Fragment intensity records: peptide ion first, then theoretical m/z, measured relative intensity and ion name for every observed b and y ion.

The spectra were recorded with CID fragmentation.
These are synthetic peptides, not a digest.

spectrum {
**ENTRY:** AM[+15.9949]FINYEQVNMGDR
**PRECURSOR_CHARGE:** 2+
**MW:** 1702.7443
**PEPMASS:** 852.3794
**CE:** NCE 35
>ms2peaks
[290.146, 30] y2
[347.167, 230] y3
[366.148, 190] b3
[474.714, 10] y8++
[478.208, 280] y4
[479.232, 200] b4
[592.251, 1000] y5
[593.275, 400] b5
[613.267, 30] y10++
[669.809, 10] y11++
[691.319, 400] y6
[743.343, 290] y12++
[756.339, 270] b6
[816.861, 80] y13++
[819.378, 430] y7
[885.381, 160] b7
[948.420, 620] y8
[1013.440, 160] b8
[1111.484, 410] y9
[1112.508, 690] b9
[1225.527, 790] y10
[1226.551, 700] b10
[1338.611, 180] y11
[1357.592, 220] b11
[1414.613, 40] b12
[1485.679, 190] y12
[1529.640, 60] b13
}

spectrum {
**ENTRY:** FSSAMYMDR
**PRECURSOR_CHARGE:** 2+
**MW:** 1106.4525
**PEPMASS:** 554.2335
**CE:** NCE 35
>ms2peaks
[175.119, 34] y1
[235.108, 241] b2
[290.146, 86] y2
[322.140, 17] b3
[358.149, 52] y5++
[393.177, 86] b4
[421.186, 276] y3
[437.183, 69] y7++
[480.699, 17] y8++
[524.217, 224] b5
[584.250, 845] y4
[687.281, 86] b6
[715.290, 638] y5
[786.327, 259] y6
[818.321, 34] b7
[873.359, 1000] y7
[933.348, 34] b8
[960.391, 121] y8
}

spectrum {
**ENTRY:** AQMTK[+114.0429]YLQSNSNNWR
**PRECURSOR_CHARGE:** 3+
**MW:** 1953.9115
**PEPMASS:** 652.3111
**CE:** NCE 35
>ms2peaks
[200.103, 130] b2
[331.143, 90] b3
[361.198, 90] y2
[395.683, 30] y6++
[432.191, 50] b4
[439.199, 50] y7++
[475.241, 120] y3
[503.228, 180] y8++
[539.771, 220] b8++
[559.771, 170] y9++
[583.287, 100] b9++
[589.284, 140] y4
[640.309, 740] b10++
[641.302, 510] y10++
[674.329, 130] b5
[676.316, 180] y5
[683.825, 70] b11++
[740.846, 40] b12++
[762.371, 110] y11++
[790.359, 160] y6
[797.868, 90] b13++
[812.895, 340] y12++
[837.392, 80] b6
[877.391, 750] y7
[878.415, 1000] y13++
[890.907, 30] b14++
[950.476, 110] b7
[1005.450, 70] y8
[1078.535, 90] b8
[1118.534, 20] y9
[1165.567, 10] b9
}

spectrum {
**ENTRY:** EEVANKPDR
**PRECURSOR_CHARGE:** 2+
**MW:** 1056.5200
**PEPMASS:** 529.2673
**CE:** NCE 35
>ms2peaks
[175.119, 229] y1
[259.092, 171] b2
[350.690, 200] y6++
[384.698, 57] b7++
[387.199, 1000] y3
[400.225, 714] y7++
[429.198, 200] b4
[442.211, 171] b8++
[464.746, 657] y8++
[515.294, 657] y4
[629.337, 714] y5
[671.336, 86] b6
[700.374, 771] y6
[799.442, 286] y7
[883.416, 286] b8
}

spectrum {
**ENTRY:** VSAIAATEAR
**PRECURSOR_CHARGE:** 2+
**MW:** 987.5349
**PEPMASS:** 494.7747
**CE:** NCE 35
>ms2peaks
[175.119, 40] y1
[187.108, 50] b2
[246.156, 90] y2
[258.145, 100] b3
[274.145, 10] y5++
[366.206, 20] y7++
[371.229, 290] b4
[375.199, 150] y3
[401.725, 100] y8++
[442.266, 280] b5
[445.241, 30] y9++
[476.246, 370] y4
[513.303, 130] b6
[547.283, 590] y5
[614.351, 60] b7
[618.321, 1000] y6
[731.405, 200] y7
[743.393, 60] b8
[802.442, 270] y8
[814.430, 40] b9
[889.474, 50] y9
}

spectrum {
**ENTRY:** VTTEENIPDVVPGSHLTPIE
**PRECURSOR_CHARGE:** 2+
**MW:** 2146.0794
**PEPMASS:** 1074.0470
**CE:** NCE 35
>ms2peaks
[358.197, 50] y3
[560.256, 10] b5
[674.299, 20] b6
[709.388, 10] y6
[787.383, 270] b7
[788.386, 120] b15++
[853.441, 20] y8
[895.452, 20] b17++
[923.465, 10] y17++
[950.494, 1000] y9
[973.989, 40] y18++
[999.463, 20] b9
[1000.520, 170] b19++
[1049.563, 180] y10
[1098.531, 90] b10
[1148.631, 30] y11
[1197.600, 430] b11
[1263.658, 20] y12
[1360.711, 900] y13
[1473.795, 30] y14
[1587.838, 30] y15
[1688.849, 10] b16
[1789.897, 100] b17
}

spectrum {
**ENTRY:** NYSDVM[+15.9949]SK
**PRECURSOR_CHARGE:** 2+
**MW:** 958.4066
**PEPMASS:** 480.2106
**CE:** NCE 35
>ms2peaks
[234.145, 69] y2
[278.114, 517] b2
[365.146, 483] b3
[381.180, 69] y3
[423.189, 276] y7++
[480.249, 103] y4
[595.276, 552] y5
[682.308, 1000] y6
[845.371, 69] y7
}

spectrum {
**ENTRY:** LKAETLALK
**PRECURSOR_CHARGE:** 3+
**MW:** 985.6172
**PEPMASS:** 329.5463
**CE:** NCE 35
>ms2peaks
[130.602, 432] y2++
[147.113, 838] y1
[157.115, 189] b3++
[166.121, 189] y3++
[221.637, 54] b4++
[222.663, 459] y4++
[242.186, 216] b2
[260.197, 541] y2
[272.160, 487] b5++
[273.186, 162] y5++
[313.223, 54] b3
[331.234, 81] y3
[364.221, 324] b7++
[373.226, 135] y7++
[420.763, 81] b8++
[437.274, 1000] y8++
[442.266, 162] b4
[444.318, 703] y4
[543.314, 567] b5
[545.366, 189] y5
[656.398, 81] b6
}

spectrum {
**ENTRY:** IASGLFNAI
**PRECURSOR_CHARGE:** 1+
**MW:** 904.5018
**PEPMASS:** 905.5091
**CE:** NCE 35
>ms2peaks
[329.182, 30] b4
[442.266, 60] b5
[464.250, 80] y4
[577.334, 20] y5
[589.334, 200] b6
[634.356, 40] y6
[703.377, 290] b7
[721.388, 340] y7
[774.414, 1000] b8
[792.425, 40] y8
}

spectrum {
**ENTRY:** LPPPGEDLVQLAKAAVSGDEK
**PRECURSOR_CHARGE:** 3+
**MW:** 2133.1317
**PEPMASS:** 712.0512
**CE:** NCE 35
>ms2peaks
[211.144, 20] b2
[276.155, 20] y2
[776.378, 20] y8
[865.452, 10] y17++
[913.978, 100] y18++
[929.999, 60] b19++
[962.505, 1000] y19++
[1011.031, 10] y20++
}